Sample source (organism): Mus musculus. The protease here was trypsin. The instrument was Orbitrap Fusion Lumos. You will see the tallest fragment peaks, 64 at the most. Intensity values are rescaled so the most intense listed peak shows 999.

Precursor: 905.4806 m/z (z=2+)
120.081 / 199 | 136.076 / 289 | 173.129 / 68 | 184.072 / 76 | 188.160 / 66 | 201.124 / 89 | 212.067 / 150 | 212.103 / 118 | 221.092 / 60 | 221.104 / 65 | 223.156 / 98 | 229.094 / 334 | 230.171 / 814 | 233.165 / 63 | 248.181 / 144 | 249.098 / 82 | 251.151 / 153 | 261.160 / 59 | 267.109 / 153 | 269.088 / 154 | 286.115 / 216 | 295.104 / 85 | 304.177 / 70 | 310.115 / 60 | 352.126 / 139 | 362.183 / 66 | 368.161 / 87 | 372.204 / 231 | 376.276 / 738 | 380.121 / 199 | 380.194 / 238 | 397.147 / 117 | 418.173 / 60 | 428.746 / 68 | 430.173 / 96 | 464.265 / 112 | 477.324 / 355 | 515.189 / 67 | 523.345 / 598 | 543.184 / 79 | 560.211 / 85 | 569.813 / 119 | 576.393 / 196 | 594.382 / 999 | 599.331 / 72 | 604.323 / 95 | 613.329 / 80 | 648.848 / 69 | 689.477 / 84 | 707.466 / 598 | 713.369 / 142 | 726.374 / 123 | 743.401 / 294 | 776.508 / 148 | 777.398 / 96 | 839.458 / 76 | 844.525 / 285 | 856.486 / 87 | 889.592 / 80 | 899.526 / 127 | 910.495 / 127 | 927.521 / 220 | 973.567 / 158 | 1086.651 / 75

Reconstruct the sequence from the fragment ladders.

The precursor ion (m/z 905.4806, charge 2+) has a neutral mass of 1808.947 Da.

Start at 19.018 (water plus a proton) and follow the y series from the C-terminus:
y1 376.276: +357.258 = K(+229.16)
y2 523.345: +147.069 = F
y3 594.382: +71.037 = A
y4 707.466: +113.084 = L/I
y5 844.525: +137.059 = H
y6 973.567: +129.042 = E
y7 1086.651: +113.084 = L/I
Spacing between the final y ion and MH+: 723.30 = an open gap

b-ion series, N-terminus onward, starting at 1.007 (a proton):
b2 229.094: +228.087 = possibly M + P, or N + N (order not shown)
b3 286.115: +57.021 = G

The complement of y 1086.651 lies 438.20 from b 286.115: an open gap

The steps fix [228.087 Da]G[438.20 Da]LEHLAFK(+229.16), where a mass stands for residues that they leave open. Each L may be isoleucine.

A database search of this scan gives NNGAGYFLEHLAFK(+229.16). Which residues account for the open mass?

228.087 Da is NN, whose residues add up to 228.086.
438.20 Da is AGYF, whose residues add up to 438.190.
The whole peptide comes to 1808.941 Da, against 1808.947 measured.

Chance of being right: 0.99
Peak labels: immonium F 120.08, immonium Y 136.08, b(2)-NH3 212.07, internal GY 221.09, internal HL-CO 223.16, b(2) 229.09, tag ion 230.17, internal FL-CO 233.17, internal EH-H2O 249.10, internal HL 251.15, internal FL 261.16, internal EH 267.11, b(3)-NH3 269.09, b(3) 286.12, internal LEH-H2O 362.18, internal GYF 368.16, y(1) 376.28, internal LEH 380.19, b(5)-NH3 397.15, y(2) 523.35, b(6)-NH3 560.21, y(3) 594.38, y(4) 707.47, y(13)-H2O 2+ 839.46, y(5) 844.53, y(6) 973.57, y(7) 1086.65